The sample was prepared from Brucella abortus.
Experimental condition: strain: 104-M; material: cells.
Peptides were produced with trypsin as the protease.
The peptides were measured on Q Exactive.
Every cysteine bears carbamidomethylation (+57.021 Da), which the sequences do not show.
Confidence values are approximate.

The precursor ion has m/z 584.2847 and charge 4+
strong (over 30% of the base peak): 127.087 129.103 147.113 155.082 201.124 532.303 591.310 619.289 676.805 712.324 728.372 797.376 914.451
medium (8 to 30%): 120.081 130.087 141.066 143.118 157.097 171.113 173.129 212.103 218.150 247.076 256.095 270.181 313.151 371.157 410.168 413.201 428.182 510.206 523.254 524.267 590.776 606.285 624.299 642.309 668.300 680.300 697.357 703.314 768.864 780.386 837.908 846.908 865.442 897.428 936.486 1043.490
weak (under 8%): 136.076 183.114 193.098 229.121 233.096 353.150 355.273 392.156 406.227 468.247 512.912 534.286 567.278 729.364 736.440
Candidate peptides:
* GPGTDLTVGLADGHEWHGGASTAK - 99%
Formula: C100H152N30O35; Monoisotopic mass: 2333.1036 Da; Bonds covered: 20 of 23; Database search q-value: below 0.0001; Observed mass: 2333.110 Da
Peak labels: 127.087 (a2), 129.103 (y1-H2O), 130.087 (y1-NH3), 143.118 (internal GL-CO), 147.113 (y1), 155.082 (b2), 157.097 (internal VG), 171.113 (internal GL), 201.124 (y2-NH3), 212.103 (b3), 218.150 (y2), 229.121 (internal DL), 270.181 (internal VGL), 313.151 (b4), 371.157 (internal PGTD), 406.227 (y4), 410.168 (b5-H2O), 413.201 (y12+++), 428.182 (b5), 512.912 (y15+++), 523.254 (b6-H2O), 534.286 (y6), 590.776 (y11++), 591.310 (y7), 619.289 (y12++), 624.299 (b7-H2O), 642.309 (b7), 676.805 (y13++), 703.314 (y14-H2O++), 712.324 (y14++), 728.372 (y8), 768.864 (y15++), 780.386 (b9-H2O), 797.376 (y16++), 837.908 (y17-H2O++), 846.908 (y17++), 897.428 (y18++), 914.451 (y9), 1043.490 (y10)